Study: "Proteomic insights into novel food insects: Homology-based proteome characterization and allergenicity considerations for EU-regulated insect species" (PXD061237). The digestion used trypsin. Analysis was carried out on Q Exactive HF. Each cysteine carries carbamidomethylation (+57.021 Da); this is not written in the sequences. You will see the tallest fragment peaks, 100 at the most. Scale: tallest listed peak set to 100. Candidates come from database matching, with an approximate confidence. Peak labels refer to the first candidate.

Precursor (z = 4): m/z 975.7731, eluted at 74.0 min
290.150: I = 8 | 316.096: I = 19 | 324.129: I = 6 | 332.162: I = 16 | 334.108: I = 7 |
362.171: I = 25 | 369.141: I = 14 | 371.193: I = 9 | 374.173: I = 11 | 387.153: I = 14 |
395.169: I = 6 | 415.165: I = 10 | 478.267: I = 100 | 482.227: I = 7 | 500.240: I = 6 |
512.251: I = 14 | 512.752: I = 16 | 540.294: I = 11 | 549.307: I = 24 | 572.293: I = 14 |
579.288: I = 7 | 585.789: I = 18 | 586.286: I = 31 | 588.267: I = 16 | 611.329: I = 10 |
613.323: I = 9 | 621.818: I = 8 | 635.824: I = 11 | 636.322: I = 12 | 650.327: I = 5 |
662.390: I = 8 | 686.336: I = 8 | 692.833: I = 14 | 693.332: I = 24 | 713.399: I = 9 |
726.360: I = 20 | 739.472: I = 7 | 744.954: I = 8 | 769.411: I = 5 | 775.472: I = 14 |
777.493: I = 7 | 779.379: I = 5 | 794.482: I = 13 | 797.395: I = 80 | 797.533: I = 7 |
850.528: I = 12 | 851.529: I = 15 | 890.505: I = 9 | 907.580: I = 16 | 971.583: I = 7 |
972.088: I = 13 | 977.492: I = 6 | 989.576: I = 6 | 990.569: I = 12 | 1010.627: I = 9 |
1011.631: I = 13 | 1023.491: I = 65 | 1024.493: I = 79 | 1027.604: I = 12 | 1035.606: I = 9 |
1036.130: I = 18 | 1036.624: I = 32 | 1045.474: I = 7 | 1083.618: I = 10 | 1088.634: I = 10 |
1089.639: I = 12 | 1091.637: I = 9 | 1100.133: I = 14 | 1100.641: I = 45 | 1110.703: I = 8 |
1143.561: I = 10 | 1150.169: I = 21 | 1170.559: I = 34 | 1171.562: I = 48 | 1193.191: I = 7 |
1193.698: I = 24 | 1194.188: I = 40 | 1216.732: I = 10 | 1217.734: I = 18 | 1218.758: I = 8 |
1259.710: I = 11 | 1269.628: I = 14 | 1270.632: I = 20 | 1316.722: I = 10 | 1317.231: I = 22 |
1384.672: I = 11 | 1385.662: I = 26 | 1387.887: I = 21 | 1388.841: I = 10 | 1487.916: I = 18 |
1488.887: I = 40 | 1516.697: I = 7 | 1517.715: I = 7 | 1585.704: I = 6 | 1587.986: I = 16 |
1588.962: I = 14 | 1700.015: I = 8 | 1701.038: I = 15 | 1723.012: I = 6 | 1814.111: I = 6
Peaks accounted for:
y4+	478.267
y5+ +A	549.307
y6+ +L	662.390
y7+ +L	775.472
y8+ +D	890.505
y9+ +V	989.576
y10+ +V	1088.634
y11+ +K	1216.732
y16+	1700.015
y16++	850.528
y18++ +EI	971.583
y19++ +Q	1035.606
y20++ +E	1100.133
y22++ +SV	1193.191
b3+ +FAA	290.150
b5+ +IH	540.294
b6+ +A	611.329
b7+ +D	726.360
b8+ +A	797.395
b10+ +PE	1023.491
b10++	512.251
b11+ +F	1170.559
b11++	585.789
b12+ +V	1269.628
b13+ +D	1384.672
b13++	692.833
y20-NH3++	1091.637
b8-H2O+	779.379
int. DMS-H2O	316.096
int. HAD	324.129
int. APY	332.162
int. DMS	334.108
int. FVD	362.171
int. EQE-H2O	369.141
int. QEI	371.193
int. PEF	374.173
int. EQE	387.153
int. HADA	395.169
int. PEFVD	588.267
b10++ 13C	512.752
y18++ 13C	972.088
b10+ 13C	1024.493
y10+ 13C	1089.639
b11+ 13C	1171.562
b12+ 13C	1270.632
Candidates, best first:
#1 FAAIHADAPEFVDMSVEQEILVTGIKVVDLLAPYAK	0.99
Molecular formula: C180H283N41O53S; Calculated mass: 3899.0431 Da; Mass error: +5.2 ppm; Share of listed intensity explained: 53%; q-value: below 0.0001; Protein match: ATP synthase subunit beta (A0A1P9FG40)